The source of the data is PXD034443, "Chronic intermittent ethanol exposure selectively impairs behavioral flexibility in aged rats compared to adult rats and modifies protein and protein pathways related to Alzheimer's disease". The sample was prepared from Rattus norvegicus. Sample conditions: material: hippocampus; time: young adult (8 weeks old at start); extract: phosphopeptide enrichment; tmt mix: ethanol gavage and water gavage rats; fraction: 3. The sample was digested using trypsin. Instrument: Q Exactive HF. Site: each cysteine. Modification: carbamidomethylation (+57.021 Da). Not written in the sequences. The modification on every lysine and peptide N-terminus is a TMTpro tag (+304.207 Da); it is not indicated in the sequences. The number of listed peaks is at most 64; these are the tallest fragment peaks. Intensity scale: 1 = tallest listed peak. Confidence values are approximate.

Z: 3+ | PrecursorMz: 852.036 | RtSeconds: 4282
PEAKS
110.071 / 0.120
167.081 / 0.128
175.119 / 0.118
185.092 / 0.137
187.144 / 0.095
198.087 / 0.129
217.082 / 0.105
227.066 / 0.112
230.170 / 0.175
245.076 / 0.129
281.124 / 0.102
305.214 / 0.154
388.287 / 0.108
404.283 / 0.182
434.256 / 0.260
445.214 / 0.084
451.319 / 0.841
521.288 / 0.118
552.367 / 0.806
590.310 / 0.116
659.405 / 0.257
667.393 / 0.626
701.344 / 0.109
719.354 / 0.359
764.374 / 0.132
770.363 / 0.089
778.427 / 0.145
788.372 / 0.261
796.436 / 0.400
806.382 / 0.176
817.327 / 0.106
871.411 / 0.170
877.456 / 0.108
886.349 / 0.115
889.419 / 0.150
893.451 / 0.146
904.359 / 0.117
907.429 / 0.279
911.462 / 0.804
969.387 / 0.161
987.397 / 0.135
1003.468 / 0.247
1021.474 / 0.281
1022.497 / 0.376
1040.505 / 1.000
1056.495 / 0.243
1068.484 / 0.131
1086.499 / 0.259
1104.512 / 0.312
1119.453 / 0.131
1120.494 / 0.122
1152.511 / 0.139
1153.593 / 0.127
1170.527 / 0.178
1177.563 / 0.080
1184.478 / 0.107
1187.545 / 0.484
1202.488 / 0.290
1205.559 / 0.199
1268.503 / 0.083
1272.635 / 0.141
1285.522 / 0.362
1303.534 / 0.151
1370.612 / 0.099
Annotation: 217.082 = ES internal, 227.066 = ED-H2O internal, 245.076 = ED internal, 305.214 = cleaved tag, 434.256 = b1, 451.319 = y1, 521.288 = b2, 552.367 = y2, 590.310 = b3-H3PO4, 667.393 = y3, 719.354 = b4-H3PO4, 778.427 = y4-H2O, 796.436 = y4, 806.382 = b5-H3PO4, 817.327 = b4, 886.349 = b5-H2O, 893.451 = y5-H2O, 904.359 = b5, 907.429 = b6-H3PO4, 911.462 = y5, 987.397 = b6-H2O, 1021.474 = b7-H3PO4, 1022.497 = y6-H2O, 1040.505 = y6, 1119.453 = b7, 1153.593 = y7, 1202.488 = b8-H3PO4, 1303.534 = b9-H3PO4
Hits:
1. ESS[Phospho]ESTNT[Phospho]TIEDEDTK, probability 0.75
2. ESS[Phospho]ESTNTT[Phospho]IEDEDTK, probability 0.20
Source protein: Calcium/calmodulin-dependent protein kinase type II subunit alpha (Camk2a, P11275)
Organism: Rattus norvegicus
Observed mass: 2553.086 Da